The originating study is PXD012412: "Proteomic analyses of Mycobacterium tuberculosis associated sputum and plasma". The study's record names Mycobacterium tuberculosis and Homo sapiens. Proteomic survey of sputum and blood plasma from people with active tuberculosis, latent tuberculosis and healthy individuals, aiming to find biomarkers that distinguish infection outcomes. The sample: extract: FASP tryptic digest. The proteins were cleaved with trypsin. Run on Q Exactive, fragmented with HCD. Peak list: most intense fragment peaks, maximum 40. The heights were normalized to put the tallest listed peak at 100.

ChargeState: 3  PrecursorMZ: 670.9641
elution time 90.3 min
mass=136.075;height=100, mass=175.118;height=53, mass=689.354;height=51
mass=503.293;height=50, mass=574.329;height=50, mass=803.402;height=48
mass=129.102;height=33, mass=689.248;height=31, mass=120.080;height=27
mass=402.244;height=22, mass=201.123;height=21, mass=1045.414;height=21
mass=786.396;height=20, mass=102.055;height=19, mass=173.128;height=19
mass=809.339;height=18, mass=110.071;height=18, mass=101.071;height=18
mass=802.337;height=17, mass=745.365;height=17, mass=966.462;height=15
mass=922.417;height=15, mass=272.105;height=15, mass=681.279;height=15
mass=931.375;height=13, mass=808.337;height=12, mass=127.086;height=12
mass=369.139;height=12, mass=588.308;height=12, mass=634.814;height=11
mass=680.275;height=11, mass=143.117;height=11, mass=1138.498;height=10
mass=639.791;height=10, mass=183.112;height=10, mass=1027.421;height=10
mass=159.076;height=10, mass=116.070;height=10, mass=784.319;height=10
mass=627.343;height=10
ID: C[+39.9949]KTGSGDIENYNDATQVR, favoured, 70%
Identified fragments:
136.075  imm. Y
175.118  y1
689.354  y6
503.293  y4
574.329  y5
803.402  y7
689.248  b7
402.244  y3
1045.414  b10
102.055  imm. E
101.071  imm. Q
802.337  b8
966.462  y8
272.105  b2
931.375  b9
1027.421  b10-H2O
159.076  int TG
784.319  b8-H2O